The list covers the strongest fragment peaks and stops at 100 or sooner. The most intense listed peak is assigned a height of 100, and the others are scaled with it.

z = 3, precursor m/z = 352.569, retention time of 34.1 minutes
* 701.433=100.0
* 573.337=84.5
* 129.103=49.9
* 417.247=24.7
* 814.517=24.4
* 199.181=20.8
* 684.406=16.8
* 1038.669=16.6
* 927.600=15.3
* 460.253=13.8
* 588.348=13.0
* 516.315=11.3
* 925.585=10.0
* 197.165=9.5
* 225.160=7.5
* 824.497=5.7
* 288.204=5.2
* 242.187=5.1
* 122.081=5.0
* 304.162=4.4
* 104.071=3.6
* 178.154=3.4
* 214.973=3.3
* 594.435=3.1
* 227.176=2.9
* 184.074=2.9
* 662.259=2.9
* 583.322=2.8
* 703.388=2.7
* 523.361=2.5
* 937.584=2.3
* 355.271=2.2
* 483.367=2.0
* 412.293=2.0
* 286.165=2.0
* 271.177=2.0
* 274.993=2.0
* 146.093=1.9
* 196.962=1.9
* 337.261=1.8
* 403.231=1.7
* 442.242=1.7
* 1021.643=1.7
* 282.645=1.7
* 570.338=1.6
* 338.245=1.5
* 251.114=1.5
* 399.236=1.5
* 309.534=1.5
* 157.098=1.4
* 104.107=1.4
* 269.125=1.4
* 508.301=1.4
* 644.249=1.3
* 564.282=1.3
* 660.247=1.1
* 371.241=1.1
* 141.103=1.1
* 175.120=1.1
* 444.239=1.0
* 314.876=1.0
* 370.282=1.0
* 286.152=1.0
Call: KLIKGVERL (confidence 90%)
PTMs: none
Calculated mass: 1054.6863 Da
Intensity explained: 74%
Bonds covered: 7 of 8
Neutral mass: 1054.685 Da
Stretches of unproven order: R8-L9
Fragment matches: int. GV-28 129.103 | int. GV 157.098 | int. LI-28 199.181 | b2-17 225.160 | int. LI 227.176 | b2 242.187 | y2-17 271.177 | int. ER 286.152 | y2 288.204 | b3-18 337.261 | b3-17 338.245 | b3 355.271 | y3-18 399.236 | int. LIKG 412.293 | y3 417.247 | int. GVER 442.242 | b4 483.367 | y4 516.315 | b5-17 523.361 | y5 573.337 | y6-17 684.406 | y6 701.433 | y7 814.517 | y8 927.600

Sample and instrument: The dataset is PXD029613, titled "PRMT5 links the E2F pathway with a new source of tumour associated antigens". organism=Homo sapiens. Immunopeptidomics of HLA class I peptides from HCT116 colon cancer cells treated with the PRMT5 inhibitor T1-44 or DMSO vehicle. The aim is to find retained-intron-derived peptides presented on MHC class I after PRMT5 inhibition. Sample conditions: strain: HCT116; material: colon cancer cells. Digestion enzyme: none used. Spectrometer: Orbitrap Fusion Lumos.